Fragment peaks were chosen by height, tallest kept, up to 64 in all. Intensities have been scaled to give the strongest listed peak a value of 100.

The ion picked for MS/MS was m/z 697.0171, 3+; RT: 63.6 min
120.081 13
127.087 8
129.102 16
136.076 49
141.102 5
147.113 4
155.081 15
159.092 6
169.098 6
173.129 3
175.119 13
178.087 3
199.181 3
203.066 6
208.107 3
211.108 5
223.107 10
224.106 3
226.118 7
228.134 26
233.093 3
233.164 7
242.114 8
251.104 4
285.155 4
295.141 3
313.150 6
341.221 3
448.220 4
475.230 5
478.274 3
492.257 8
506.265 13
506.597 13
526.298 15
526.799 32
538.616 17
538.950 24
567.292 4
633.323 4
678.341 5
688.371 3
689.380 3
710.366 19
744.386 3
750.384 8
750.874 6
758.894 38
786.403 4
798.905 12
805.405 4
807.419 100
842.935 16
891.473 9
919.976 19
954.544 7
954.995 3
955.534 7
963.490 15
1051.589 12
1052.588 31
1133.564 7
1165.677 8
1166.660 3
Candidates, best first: {"YSGPAPPPNRFNIWPGYR": "99%"}
Modified residues: none
Chemical formula: C99H137N27O24
Calculated monoisotopic mass: 2088.0330 Da
Mass error: -1.7 ppm
Matched intensity: 60%
Protein: BUD13 homolog (BUD13, Q9BRD0)
Position in protein: 566-583
Neutral mass: 2088.029 Da
Order not shown by the fragments: P8-I13, P15-Y17
Assignments:
120.081 13 immonium F
127.087 8 int GP-CO
129.102 16 ?
136.076 49 immonium Y
141.102 5 int PA-CO
147.113 4 ?
155.081 15 int GP
159.092 6 immonium W
169.098 6 int PA
173.129 3 ?
175.119 13 y1+
178.087 3 ?
199.181 3 ?
203.066 6 ?
208.107 3 ?
211.108 5 ?
223.107 10 a2+
224.106 3 ?
226.118 7 int GPA
228.134 26 int NI
233.093 3 b2-H2O+
233.164 7 ?
242.114 8 int SGP
251.104 4 b2+
285.155 4 ?
295.141 3 ?
313.150 6 int SGPA
341.221 3 ?
448.220 4 ?
475.230 5 y4-NH3+
478.274 3 ?
492.257 8 y4+
506.265 13 ?
506.597 13 ?
526.298 15 ?
526.799 32 ?
538.616 17 ?
538.950 24 ?
567.292 4 ?
633.323 4 ?
678.341 5 y5+
688.371 3 ?
689.380 3 ?
710.366 19 y11++
744.386 3 ?
750.384 8 y12-NH3++
750.874 6 ?
758.894 38 y12++
786.403 4 ?
798.905 12 y13-NH3++
805.405 4 ?
807.419 100 y13++
842.935 16 y14++
891.473 9 y15++
919.976 19 y16++
954.544 7 ?
954.995 3 ?
955.534 7 ?
963.490 15 y17++
1051.589 12 ?
1052.588 31 ?
1133.564 7 ?
1165.677 8 ?
1166.660 3 ?

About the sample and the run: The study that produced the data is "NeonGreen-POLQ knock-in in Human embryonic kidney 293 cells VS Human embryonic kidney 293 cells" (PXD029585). The sample under study is from Homo sapiens. Sample conditions: strain: HEK-293T; material: nuclear extract; extract: mNeonGreen-Trap immunoprecipitation. The digest was prepared with trypsin. Which instrument and fragmentation? Orbitrap Exploris 480 and HCD.